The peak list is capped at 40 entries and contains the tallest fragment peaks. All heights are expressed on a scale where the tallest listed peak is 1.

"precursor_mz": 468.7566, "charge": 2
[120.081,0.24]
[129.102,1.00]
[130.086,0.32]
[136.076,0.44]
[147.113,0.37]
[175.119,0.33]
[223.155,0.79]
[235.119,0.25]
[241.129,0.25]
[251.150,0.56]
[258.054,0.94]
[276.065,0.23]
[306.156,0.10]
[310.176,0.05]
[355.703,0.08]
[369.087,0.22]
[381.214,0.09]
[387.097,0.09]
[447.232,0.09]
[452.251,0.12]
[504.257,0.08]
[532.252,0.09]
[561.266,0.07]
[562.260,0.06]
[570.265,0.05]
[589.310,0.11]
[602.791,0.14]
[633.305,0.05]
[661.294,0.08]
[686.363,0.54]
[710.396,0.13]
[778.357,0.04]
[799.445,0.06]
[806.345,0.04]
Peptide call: HLPHAFSK
Confidence: high, 99%
PTMs: none
Precursor error: +1.0 ppm
Share of listed intensity explained: 53%
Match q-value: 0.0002
Order taken from the database: F6-S7
Matched peaks:
129.102  y1-18
223.155  a2
251.150  b2
686.363  y6
147.113  y1
130.086  y1-17
120.081  imm(F)
452.251  y4
589.310  y5
306.156  int(PHA)
381.214  y3
799.445  y7

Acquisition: Source species: Homo sapiens. The protease used was trypsin. Acquired on Orbitrap Exploris 480 with HCD.